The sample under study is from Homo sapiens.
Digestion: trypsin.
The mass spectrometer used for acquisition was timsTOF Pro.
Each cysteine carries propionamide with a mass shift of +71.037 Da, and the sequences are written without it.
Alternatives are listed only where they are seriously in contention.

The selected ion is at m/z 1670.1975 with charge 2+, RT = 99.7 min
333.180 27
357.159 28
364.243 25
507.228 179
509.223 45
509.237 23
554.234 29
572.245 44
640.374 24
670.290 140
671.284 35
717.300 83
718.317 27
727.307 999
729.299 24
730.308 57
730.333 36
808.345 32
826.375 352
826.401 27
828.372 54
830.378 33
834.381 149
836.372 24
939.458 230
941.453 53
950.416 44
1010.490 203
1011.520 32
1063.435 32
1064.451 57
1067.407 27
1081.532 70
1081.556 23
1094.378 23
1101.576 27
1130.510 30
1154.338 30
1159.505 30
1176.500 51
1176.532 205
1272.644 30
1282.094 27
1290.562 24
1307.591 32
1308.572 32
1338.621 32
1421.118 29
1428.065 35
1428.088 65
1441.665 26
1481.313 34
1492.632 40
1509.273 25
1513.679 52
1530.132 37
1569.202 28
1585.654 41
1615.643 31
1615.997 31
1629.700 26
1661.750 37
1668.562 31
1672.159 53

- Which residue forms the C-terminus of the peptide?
  K (lysine).

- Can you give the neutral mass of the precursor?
  The neutral mass is 3338.380 Da, from (m/z − 1.00728) × 2.

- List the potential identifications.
  (ac)-AGWQSYVDNLMCDGCCQEAAIVGYCDAK (almost certain, 99%)

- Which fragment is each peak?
  y3 333.180; y4 507.228; y5 670.290; y6 727.307; y7 826.375; y8 939.458; y9 1010.490; y10 1081.532; y12 1338.621; y24²⁺ 1428.088; b3 357.159; b5 572.245; b7 834.381; b9 1063.435; b10 1176.532; b11 1307.591; b5-H2O 554.234; b6-H2O 717.300; b10-NH3 1159.505; b11-NH3 1290.562

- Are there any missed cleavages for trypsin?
  It has none.

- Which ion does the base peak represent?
  At m/z 727.307 the ion is y6, which denotes the last 6 residues (GYCDAK), charge 1+.

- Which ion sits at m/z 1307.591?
  That's b11 at m/z 1307.591, in other words the first 11 residues (AGWQSYVDNLM), charge 1+.